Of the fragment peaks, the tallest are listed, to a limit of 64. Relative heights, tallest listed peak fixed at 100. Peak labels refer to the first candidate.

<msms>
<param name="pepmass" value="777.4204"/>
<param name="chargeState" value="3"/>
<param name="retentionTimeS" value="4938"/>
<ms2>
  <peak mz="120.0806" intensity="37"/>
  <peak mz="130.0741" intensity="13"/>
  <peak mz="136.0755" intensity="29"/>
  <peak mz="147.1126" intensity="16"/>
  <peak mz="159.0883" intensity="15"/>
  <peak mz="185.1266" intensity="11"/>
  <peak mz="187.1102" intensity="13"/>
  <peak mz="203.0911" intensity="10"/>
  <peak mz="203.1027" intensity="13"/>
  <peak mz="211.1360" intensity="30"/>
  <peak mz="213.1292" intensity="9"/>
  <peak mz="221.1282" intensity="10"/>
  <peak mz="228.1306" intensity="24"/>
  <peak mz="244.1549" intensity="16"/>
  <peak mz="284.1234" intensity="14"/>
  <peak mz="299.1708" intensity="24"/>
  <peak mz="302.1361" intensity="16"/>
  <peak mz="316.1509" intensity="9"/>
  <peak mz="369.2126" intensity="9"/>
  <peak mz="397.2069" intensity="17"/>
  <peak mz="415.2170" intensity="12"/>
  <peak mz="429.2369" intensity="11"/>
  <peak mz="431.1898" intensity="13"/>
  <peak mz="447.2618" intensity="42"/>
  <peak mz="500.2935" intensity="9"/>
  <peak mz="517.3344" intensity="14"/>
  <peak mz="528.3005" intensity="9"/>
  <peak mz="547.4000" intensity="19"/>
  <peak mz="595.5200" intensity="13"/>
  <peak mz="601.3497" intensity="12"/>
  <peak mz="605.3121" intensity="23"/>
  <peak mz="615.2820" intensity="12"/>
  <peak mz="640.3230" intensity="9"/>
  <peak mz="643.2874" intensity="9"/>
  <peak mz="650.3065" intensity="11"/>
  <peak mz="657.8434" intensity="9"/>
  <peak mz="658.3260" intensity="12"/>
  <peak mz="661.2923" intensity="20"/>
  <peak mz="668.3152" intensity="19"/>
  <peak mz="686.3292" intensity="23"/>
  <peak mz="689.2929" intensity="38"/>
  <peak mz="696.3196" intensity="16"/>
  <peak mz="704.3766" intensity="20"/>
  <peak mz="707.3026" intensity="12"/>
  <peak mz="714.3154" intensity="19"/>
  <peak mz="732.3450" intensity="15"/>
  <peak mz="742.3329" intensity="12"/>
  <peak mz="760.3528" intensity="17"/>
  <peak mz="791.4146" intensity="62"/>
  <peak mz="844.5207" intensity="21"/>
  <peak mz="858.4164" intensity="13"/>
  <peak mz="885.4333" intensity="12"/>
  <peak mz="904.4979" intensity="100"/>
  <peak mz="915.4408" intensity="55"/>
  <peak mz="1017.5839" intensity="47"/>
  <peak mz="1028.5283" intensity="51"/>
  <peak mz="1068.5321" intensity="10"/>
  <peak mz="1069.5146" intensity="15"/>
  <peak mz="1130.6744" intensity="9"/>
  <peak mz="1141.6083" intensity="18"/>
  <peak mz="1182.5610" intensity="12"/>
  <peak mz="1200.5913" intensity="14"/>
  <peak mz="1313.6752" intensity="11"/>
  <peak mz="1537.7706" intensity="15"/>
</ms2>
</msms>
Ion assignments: {"y1": 147.1126, "b2": 228.1306, "int. ATE-H2O": 284.1234, "b3": 299.1708, "int. ATE": 302.1361, "int. LSVD": 415.2170, "y9-H2O²⁺": 500.2935, "y5": 605.3121, "y6": 704.3766, "y7": 791.4146, "y8": 904.4979, "y9": 1017.5839, "b11-H2O": 1068.5321, "b11-NH3": 1069.5146, "y10": 1130.6744, "b12-H2O": 1182.5610, "b12": 1200.5913, "b13": 1313.6752}
Proposed sequence: INALNSATEATNLILSVDETIK (0.90)
Modified residues: none; Theoretical neutral mass: 2329.2377 Da; Precursor mass error: +0.7 ppm; Cleavages seen: 9 of 21; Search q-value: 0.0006; Residues whose order the peaks leave open: I1-N2, L4-N12, D18-I21

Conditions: The digesting enzyme was trypsin.